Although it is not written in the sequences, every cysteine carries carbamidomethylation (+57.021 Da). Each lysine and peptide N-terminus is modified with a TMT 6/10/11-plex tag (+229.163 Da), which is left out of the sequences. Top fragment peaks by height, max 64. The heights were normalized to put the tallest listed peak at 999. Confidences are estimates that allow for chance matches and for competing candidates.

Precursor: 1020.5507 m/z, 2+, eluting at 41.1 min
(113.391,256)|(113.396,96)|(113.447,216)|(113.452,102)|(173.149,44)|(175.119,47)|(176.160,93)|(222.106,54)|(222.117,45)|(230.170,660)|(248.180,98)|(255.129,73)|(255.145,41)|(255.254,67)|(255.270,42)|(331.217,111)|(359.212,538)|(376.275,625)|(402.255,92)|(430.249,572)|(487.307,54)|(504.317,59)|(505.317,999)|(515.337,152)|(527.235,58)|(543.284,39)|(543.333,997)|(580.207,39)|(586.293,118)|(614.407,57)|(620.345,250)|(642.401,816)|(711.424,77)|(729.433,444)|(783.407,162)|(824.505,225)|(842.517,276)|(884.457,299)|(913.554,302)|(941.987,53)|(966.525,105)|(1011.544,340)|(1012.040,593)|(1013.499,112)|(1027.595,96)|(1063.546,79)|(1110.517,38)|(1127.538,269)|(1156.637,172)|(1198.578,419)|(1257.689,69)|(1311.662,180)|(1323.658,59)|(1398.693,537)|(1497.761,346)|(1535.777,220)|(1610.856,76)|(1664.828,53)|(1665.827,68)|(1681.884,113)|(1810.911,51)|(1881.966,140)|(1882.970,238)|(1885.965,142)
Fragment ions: {"y1": 376.28, "y2": 505.32, "y3": 620.35, "y4": 783.41, "y5": 884.46, "y6": 1013.50, "y7": 1127.54, "y8": 1198.58, "y9": 1311.66, "y10": 1398.69, "y11": 1497.76, "y12": 1610.86, "y13": 1681.88, "b1": 359.21, "b2": 430.25, "b3": 543.33, "b4": 642.40, "b5": 729.43, "b6": 842.52, "b7": 913.55, "b8": 1027.60, "b9": 1156.64, "b10": 1257.69, "b12": 1535.78, "b13": 1664.83, "y2-H2O": 487.31, "y7-NH3": 1110.52, "b5-H2O": 711.42, "b6-H2O": 824.51, "a1": 331.22, "a2": 402.26, "a3": 515.34, "a4": 614.41, "parent-H2O++": 1011.54, "parent-NH3++": 1012.04, "whole tag": 230.17, "b13 13C": 1665.83}
First choice: EAIVSLANETYDEK
ID confidence: 99%
Mods: only the fixed ones
Chemical formula: C84[13C]8H148N18[15N]2O31
Mass error: +2.0 ppm
Share of listed intensity explained: 82%
Cleavages seen: 13 of 13
Protein match: Uncharacterized protein (E8L03_11140, A0ABX6NH35)
Position in protein: 221-234
Organism: Oceanidesulfovibrio marinus
Neutral mass: 2039.087 Da

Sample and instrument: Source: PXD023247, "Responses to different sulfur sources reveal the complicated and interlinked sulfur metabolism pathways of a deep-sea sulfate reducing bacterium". Organism of origin: Oceanidesulfovibrio marinus. Conditions of this sample: run type: fraction series; strain: CS1; material: cells. Digestion of the proteins employed trypsin. The instrument in this experiment was Q Exactive Plus; ions were fragmented by HCD.